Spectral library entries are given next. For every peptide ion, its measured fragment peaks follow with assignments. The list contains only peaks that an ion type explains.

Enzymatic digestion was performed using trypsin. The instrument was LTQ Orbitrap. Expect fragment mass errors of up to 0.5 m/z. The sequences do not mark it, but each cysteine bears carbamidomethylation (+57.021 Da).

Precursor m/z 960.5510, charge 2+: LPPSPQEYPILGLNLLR
[395.41,145] b4
[515.67,67] y4
[628.63,76] y5
[685.69,137] y6
[749.51,117] b7
[750.56,70] b7 13C
[763.66,346] y13²⁺
[798.71,176] y7
[799.65,49] y7 13C
[807.35,34] y14²⁺
[855.72,999] y15²⁺
[894.49,89] b8-H2O
[904.08,661] y16²⁺
[912.68,221] b8
[913.59,51] b8 13C
[951.33,455] parent-H2O²⁺
[991.56,38] b9-H2O
[1008.78,584] y9
[1122.68,79] b10
[1123.71,58] b10 13C
[1171.81,264] y10
[1172.74,86] y10 13C
[1235.54,133] b11
[1236.65,52] b11 13C
[1300.73,43] y11
[1405.75,35] b13
[1525.81,416] y13
[1526.91,315] y13 13C
[1612.94,37] y14
[1613.92,44] y14 13C
[1632.95,41] b15
[1710.04,478] y15
[1711.03,384] y15 13C
[1746.11,57] b16
[1747.03,37] b16 13C
Estimated probability: 0.95

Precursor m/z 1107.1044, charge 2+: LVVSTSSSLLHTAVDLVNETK
[491.34,103] y4
[590.52,82] y5
[703.40,729] y6
[704.51,180] y6 13C
[818.38,301] y7
[819.49,137] y7 13C
[917.56,152] y8
[918.63,99] y8 13C
[951.71,265] y18²⁺
[969.55,46] b10-H2O
[987.69,93] b10
[988.62,234] y9
[989.43,72] y9 13C
[1001.12,60] y19²⁺
[1089.74,734] y10
[1090.85,86] y10 13C
[1098.16,999] parent-H2O²⁺
[1124.77,71] b11
[1125.88,55] b11 13C
[1225.61,168] b12
[1226.69,695] y11
[1227.69,297] y11 13C
[1278.69,60] b13-H2O
[1296.70,78] b13
[1339.66,333] y12
[1340.64,160] y12 13C
[1395.82,330] b14
[1396.68,94] b14 13C
[1452.78,110] y13
[1492.71,47] b15-H2O
[1510.80,658] b15
[1511.84,479] b15 13C
[1539.80,71] y14
[1540.87,58] y14 13C
[1623.96,203] b16
[1624.92,95] b16 13C
[1626.82,75] y15
[1627.95,80] y15 13C
[1722.95,385] b17
[1723.89,303] b17 13C
[1837.22,53] b18
[1966.25,168] b19
Estimated probability: 0.99